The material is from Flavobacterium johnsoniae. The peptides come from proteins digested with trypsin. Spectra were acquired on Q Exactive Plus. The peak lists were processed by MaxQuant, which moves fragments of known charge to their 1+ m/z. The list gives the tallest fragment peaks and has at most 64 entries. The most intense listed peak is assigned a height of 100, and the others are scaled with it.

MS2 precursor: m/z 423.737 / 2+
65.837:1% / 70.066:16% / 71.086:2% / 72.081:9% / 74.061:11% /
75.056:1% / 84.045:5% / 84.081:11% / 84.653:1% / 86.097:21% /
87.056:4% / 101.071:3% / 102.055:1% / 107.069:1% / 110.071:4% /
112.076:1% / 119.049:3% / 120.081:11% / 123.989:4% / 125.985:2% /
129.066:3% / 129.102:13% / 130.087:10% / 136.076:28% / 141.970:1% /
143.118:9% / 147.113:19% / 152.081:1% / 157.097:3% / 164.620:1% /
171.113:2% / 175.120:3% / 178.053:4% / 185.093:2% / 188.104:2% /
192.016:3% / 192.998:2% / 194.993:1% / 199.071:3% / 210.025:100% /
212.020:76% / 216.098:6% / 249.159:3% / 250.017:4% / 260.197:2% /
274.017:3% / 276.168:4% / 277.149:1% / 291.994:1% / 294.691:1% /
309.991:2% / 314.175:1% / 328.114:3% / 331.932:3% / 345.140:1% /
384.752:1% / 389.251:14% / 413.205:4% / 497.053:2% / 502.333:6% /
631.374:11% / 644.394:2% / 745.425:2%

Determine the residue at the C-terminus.
Arginine, written R.

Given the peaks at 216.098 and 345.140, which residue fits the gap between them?
The distance between the peaks is 129.042, which fits the residue mass of glutamate (E), 129.043.

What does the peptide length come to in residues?
It has 7 residues.

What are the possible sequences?
1. TNELLTR 99%

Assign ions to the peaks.
a1+ = 74.061; immonium E-H2O = 84.045; immonium L/I = 86.097; immonium N = 87.056; immonium E = 102.055; y1+ = 175.120; a2+ = 188.104; b2-NH3+ = 199.071; b2+ = 216.098; y2+ = 276.168; b3-NH3+ = 328.114; b3+ = 345.140; y3+ = 389.251; y4+ = 502.333; y5+ = 631.374; y6+ = 745.425